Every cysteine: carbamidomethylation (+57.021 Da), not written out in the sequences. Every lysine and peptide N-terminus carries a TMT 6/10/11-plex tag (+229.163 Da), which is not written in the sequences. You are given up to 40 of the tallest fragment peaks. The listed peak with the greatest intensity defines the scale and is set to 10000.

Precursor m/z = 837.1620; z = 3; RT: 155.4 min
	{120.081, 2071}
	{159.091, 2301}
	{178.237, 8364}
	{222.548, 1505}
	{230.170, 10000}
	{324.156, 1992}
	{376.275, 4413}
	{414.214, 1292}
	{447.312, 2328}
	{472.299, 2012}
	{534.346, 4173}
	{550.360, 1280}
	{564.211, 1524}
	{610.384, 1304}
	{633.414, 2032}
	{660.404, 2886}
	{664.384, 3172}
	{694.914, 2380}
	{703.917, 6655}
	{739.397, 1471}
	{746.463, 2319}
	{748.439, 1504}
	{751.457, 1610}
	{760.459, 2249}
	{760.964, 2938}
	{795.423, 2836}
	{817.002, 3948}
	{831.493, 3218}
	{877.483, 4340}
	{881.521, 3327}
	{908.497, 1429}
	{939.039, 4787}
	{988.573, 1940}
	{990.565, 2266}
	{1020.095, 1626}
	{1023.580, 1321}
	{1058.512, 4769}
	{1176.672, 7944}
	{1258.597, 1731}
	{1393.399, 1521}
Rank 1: IEFKELTSLLEDVSAK [high]
Molecular formula: C106[13C]12H196N21[15N]3O34
Theoretical neutral mass: 2508.4659 Da
Mass error: -0.7 ppm
Share of listed intensity explained: 60%
Backbone bonds with an ion: 10 of 15
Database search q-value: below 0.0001
Precursor neutral mass: 2508.464 Da
Fragment assignments:
	{120.081, 2071} <imm. F>
	{159.091, 2301} <unknown>
	{178.237, 8364} <unknown>
	{222.548, 1505} <unknown>
	{230.170, 10000} <intact tag>
	{324.156, 1992} <unknown>
	{376.275, 4413} <y(1)+>
	{414.214, 1292} <unknown>
	{447.312, 2328} <y(2)+>
	{472.299, 2012} <b(2)+>
	{534.346, 4173} <y(3)+>
	{550.360, 1280} <unknown>
	{564.211, 1524} <unknown>
	{610.384, 1304} <unknown>
	{633.414, 2032} <y(4)+>
	{660.404, 2886} <b(7)++>
	{664.384, 3172} <unknown>
	{694.914, 2380} <b(8)-H2O++>
	{703.917, 6655} <b(8)++>
	{739.397, 1471} <unknown>
	{746.463, 2319} <unknown>
	{748.439, 1504} <y(5)+>
	{751.457, 1610} <b(9)-H2O++>
	{760.459, 2249} <b(9)++>
	{760.964, 2938} <b(9)++ M+1>
	{795.423, 2836} <unknown>
	{817.002, 3948} <b(10)++>
	{831.493, 3218} <prec-NH3+++>
	{877.483, 4340} <y(6)+>
	{881.521, 3327} <b(11)++>
	{908.497, 1429} <unknown>
	{939.039, 4787} <b(12)++>
	{988.573, 1940} <b(13)++>
	{990.565, 2266} <y(7)+>
	{1020.095, 1626} <unknown>
	{1023.580, 1321} <b(14)-NH3++>
	{1058.512, 4769} <unknown>
	{1176.672, 7944} <unknown>
	{1258.597, 1731} <unknown>
	{1393.399, 1521} <unknown>

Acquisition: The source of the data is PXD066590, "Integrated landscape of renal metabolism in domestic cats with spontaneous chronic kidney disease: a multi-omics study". Species: Felis catus. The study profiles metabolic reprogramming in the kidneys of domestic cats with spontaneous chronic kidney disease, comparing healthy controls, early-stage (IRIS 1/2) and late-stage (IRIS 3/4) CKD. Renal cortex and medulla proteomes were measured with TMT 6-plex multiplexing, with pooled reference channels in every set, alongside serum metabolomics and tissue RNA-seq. Recorded for this sample: material: kidney medulla. Proteins were cut into peptides with trypsin. The instrument was Orbitrap Fusion Lumos.